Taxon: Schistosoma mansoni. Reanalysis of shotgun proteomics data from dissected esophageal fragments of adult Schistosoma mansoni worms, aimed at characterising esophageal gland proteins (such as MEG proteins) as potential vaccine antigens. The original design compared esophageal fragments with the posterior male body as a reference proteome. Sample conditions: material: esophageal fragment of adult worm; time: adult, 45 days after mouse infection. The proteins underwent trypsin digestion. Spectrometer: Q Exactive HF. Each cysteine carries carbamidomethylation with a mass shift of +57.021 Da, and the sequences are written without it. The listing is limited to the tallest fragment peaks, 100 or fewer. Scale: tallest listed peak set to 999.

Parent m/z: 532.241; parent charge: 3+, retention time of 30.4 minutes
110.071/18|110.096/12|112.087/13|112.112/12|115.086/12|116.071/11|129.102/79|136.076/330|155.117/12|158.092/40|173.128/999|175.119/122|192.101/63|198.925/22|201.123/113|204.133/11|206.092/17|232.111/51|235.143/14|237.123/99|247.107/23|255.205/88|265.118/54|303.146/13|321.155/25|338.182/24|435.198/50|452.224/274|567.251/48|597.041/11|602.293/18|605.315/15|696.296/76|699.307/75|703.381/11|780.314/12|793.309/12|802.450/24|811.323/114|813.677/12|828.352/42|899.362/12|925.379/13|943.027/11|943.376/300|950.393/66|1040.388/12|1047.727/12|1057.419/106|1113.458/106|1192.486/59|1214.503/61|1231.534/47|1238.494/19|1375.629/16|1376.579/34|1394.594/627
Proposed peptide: TVYTYRDEDNYR [confident, 99%]
Formula: C69H99N19O25; Matched intensity: 73%; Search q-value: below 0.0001; Source protein: DIF_5 (B8Y6H3); Position in protein: 53-64; Organism: Schistosoma mansoni; Order not shown by the fragments: T1-V2, T4-R6
Ion assignments:
112.087 → imm R-NH3
136.076 → imm Y
158.092 → y1-NH3
173.128 → a2
175.119 → y1
201.123 → b2
237.123 → int YT-CO
247.107 → int YT-H2O
265.118 → int YT
321.155 → y2-NH3
338.182 → y2
435.198 → y3-NH3
452.224 → y3
567.251 → y4
696.296 → y5
793.309 → y6-H2O
811.323 → y6
950.393 → y7-NH3
1113.458 → y8-NH3
1214.503 → y9-NH3
1231.534 → y9
1376.579 → y10-H2O
1394.594 → y10